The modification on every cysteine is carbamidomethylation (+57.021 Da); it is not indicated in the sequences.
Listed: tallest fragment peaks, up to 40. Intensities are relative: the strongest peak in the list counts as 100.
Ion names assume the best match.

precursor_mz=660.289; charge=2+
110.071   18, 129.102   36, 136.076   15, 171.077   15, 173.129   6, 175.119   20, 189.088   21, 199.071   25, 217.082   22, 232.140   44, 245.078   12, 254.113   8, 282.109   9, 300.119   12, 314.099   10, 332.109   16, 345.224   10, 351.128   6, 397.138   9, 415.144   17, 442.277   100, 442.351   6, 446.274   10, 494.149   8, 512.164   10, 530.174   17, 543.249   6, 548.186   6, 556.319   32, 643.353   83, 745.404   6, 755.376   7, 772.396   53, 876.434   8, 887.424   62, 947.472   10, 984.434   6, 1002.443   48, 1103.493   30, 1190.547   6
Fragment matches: y4 442.277, y6 643.353, y8 887.424, y7 772.396, y9 1002.443, y2 232.140, y5 556.319, y10 1103.493, b2-H2O 199.071, b2 217.082, a2 189.088, y1 175.119, b4-H2O 415.144, b5-H2O 530.174, internal TDD 332.109, b3-H2O 300.119, internal DE 245.078, y3 345.224, internal TDD-H2O 314.099, y7-NH3 755.376, y10-H2O(2+) 543.249, b5 548.186, y9-H2O 984.434
Rank 1: ESTDDESNPLGR [very strong]
Share of listed intensity explained: 78%
Bonds covered: 10 of 11
Measured neutral mass: 1318.563 Da
Order not fixed by the main ion series: E1-S2

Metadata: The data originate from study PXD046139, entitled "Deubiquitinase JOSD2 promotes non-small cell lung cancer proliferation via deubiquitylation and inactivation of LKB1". The origin of the sample is Homo sapiens. Sample details: material: cell lysate affinity pull-down. Enzymatic digestion was performed using trypsin. These are HCD spectra acquired on Q Exactive Plus.